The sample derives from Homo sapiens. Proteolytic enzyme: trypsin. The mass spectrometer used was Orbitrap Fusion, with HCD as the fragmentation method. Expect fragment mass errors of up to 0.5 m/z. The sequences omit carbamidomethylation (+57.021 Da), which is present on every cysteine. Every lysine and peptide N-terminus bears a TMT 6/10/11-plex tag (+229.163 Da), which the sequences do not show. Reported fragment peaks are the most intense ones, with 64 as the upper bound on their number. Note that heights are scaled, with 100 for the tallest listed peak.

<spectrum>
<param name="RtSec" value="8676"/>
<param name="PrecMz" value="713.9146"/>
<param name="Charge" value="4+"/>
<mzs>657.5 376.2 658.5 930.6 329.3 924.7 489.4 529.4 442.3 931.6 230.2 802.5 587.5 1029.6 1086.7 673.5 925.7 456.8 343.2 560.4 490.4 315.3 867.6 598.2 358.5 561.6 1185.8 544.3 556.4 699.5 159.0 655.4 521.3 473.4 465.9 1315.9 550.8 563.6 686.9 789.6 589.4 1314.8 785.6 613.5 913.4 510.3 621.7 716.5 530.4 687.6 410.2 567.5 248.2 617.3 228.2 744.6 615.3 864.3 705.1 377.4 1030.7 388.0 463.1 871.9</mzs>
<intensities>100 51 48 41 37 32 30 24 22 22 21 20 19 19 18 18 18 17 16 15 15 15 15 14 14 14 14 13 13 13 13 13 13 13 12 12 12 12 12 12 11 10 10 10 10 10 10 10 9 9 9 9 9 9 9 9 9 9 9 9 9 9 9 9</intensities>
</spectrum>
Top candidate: IVSWSQVGVEPSIM(+15.99)GIGPIPAIK
Conf.: confident
Modified residues: oxidation on M14 | Calculated mass: 2851.6287 Da | Matched intensity: 56% | Protein: Acetyl-CoA acetyltransferase, cytosolic (ACAT2, Q9BWD1) | Species: Homo sapiens | Observed mass: 2851.629 Da | Stretches of unproven order: W4-S5, P11-I16, P18-I19
Labelled peaks: imm. W 159.0, a1 315.3, y4^2+ 329.3, b1 343.2, y1 376.2, y1 13C 377.4, b2 442.3, y2 489.4, b3 529.4, b3 13C 530.4, y3 560.4, y4 657.5, y4 13C 658.5, b5 802.5, y6 867.6, y7 924.7, y7 13C 925.7, b6 930.6, b6 13C 931.6, b7 1029.6, b7 13C 1030.7, b8 1086.7, b9 1185.8, b10 1314.8